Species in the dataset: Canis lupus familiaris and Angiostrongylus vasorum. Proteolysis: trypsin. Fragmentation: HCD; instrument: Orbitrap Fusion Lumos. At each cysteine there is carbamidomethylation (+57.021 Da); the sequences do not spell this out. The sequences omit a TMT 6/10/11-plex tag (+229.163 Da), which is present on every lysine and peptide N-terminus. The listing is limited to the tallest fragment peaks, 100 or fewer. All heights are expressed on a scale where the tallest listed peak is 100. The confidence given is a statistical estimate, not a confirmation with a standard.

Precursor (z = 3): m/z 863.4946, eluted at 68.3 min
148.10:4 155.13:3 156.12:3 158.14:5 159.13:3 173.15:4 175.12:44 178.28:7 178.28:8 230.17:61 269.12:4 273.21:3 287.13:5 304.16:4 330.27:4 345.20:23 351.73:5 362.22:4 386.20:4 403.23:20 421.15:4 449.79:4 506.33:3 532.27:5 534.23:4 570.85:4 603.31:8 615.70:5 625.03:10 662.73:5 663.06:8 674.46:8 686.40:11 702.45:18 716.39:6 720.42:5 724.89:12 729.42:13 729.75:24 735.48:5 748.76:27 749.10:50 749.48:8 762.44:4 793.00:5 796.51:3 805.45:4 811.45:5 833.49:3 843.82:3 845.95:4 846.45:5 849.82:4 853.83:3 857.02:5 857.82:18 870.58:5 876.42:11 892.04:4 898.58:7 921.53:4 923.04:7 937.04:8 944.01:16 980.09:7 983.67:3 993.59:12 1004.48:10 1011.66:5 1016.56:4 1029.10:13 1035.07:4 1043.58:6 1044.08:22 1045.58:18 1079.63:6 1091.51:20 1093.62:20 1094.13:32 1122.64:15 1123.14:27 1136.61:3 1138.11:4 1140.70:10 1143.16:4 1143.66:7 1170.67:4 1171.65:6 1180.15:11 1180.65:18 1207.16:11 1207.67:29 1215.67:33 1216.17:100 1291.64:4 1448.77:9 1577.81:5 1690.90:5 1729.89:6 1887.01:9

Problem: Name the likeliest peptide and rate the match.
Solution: DKPVLEKSQCLAEVER
Chance of being right: 0.99

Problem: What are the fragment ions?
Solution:
- intact tag, 230.17
- y15+++ M+1, 749.10
- y1, 175.12
- b13++ M+1, 1094.13
- y15+++, 748.76
- y15++ M+1, 1123.14
- b1, 345.20
- y3, 403.23
- b13++, 1093.62
- y9, 1091.51
- parent-NH3+++, 857.82
- b2, 702.45
- y14++, 944.01
- y15++, 1122.64
- b12++, 1029.10
- y10++, 724.89
- b11++, 993.59
- y7, 876.42
- y8, 1004.48
- b6, 1140.70
- y10, 1448.77
- y14, 1887.01
- y5, 603.31
- b7++, 749.48
- a2, 674.46
- b10++, 937.04
- b14++ M+1, 1143.66
- b4, 898.58
- y6, 716.39
- b5, 1011.66
- b9++, 857.02
- b2++, 351.73
- y11, 1577.81
- y12++ M+1, 846.45
- b8++, 793.00
- y2-NH3, 287.13
- a4, 870.58
- y12, 1690.90
- y4, 532.27
- b14++, 1143.16
- y12++, 845.95
- b4++, 449.79
- y2, 304.16
- y3-NH3, 386.20
- b6++, 570.85
- b5++, 506.33
- int(PVLEK), 796.51
- a5, 983.67